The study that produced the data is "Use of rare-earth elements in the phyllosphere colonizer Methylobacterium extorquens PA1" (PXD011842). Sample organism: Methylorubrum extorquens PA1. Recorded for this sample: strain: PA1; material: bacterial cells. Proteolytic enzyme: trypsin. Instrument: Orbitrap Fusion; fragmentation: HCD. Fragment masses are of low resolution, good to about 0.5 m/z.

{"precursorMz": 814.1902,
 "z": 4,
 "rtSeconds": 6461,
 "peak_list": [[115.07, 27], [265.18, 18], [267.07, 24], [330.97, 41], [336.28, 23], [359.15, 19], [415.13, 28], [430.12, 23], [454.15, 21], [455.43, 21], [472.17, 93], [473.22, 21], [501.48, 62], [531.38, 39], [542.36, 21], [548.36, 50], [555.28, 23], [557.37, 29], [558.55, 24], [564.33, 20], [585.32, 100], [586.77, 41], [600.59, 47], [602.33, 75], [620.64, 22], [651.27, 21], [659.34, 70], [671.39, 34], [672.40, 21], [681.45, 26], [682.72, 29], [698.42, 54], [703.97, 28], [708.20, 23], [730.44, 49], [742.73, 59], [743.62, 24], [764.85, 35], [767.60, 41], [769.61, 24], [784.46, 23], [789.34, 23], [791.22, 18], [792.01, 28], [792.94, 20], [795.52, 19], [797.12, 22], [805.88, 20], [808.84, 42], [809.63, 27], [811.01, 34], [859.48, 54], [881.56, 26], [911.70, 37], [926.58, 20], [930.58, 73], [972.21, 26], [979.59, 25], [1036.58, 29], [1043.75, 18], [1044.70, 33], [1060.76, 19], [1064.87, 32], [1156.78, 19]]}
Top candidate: GPDGAVIAEVSGIQALLGDHNLQNAAAAVAAAIR 0.90
Modifications: none
Monoisotopic mass: 3252.7215 Da
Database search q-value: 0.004
Precursor neutral mass: 3252.732 Da
Peak annotations: y3 359.15; y5 501.48; y6 600.59; y13++ 620.64; y7 671.39; b8 681.45; y8 742.73; y8 isotope 743.62; y21++ 1044.70; b22++ 1064.87